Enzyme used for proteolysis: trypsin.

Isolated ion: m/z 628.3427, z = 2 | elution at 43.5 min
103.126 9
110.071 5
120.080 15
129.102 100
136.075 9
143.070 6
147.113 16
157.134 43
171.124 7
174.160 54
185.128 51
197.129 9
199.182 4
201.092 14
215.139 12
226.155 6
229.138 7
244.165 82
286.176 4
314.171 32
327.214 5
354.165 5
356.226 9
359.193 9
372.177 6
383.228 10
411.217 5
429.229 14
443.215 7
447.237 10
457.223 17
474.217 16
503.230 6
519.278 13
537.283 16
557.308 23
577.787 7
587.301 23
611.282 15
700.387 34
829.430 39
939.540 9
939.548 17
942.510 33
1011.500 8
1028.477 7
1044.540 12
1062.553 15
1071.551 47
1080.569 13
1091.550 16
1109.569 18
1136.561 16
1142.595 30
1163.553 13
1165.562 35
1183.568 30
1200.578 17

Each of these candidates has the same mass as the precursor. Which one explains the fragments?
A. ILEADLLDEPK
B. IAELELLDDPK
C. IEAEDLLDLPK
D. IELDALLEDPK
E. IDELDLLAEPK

Option: B; peptide: IAELELLDDPK. Matched b and y ions by option: 5 for A, 13 for B, 7 for C, 5 for D and 4 for E.

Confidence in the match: near certain
Marked peaks: 129.102 -> y1-H2O, 147.113 -> y1, 157.134 -> a2, 185.128 -> b2, 226.155 -> y2-H2O, 244.165 -> y2, 286.176 -> a3, 314.171 -> b3, 354.165 -> internal ELE-H2O, 359.193 -> y3, 372.177 -> internal ELE, 443.215 -> internal AELE, 474.217 -> y4, 587.301 -> y5, 700.387 -> y6, 829.430 -> y7, 942.510 -> y8, 1071.551 -> y9, 1091.550 -> b10-H2O, 1109.569 -> b10, 1142.595 -> y10